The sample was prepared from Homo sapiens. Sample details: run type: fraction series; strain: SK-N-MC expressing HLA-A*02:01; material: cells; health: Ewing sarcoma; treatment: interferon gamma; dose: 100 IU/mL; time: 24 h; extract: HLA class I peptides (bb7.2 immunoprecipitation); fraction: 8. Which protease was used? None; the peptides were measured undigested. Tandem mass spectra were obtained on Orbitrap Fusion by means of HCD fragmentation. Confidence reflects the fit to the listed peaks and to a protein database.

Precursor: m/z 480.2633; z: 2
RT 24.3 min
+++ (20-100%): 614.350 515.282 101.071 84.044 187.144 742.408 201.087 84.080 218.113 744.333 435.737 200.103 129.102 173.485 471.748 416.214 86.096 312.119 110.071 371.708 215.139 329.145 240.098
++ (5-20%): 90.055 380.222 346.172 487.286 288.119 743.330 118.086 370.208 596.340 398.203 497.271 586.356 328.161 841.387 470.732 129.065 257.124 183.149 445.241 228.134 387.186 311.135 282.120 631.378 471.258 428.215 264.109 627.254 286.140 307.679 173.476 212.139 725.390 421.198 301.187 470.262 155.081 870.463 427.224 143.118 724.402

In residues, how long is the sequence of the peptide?
9 residues long.

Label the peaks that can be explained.
immonium Q-NH3 84.044; immonium K-NH3 84.080; y1 90.055; immonium Q 101.071; y2-H2O 200.103; y2-NH3 201.087; b2-H2O 212.139; y2 218.113; int(VQ) 228.134; int(QQ) 257.124; int(ADV) 286.140; int(TAD) 288.119; b3 301.187; b6(2+) 307.679; y3-H2O 328.161; y3-NH3 329.145; y3 346.172; b7(2+) 371.708; int(TADV) 387.186; b4-H2O 398.203; b4 416.214; b8-NH3(2+) 427.224; y4-NH3 428.215; b8(2+) 435.737; y4 445.241; p-H2O(2+) 471.258; p-NH3(2+) 471.748; a5 487.286; b5-H2O 497.271; b5 515.282; a6 586.356; b6-H2O 596.340; b6 614.350; b7-H2O 724.402; b7 742.408; b8 870.463

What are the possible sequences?
KTADVVQQA (prob. 0.99)

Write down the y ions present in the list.
y1, y2, y3 and y4.

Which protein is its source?
Testis-expressed protein 9 (TEX9, Q8N6V9), residues 49 to 57.

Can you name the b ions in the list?
b3, b4, b5, b6, b7 and b8.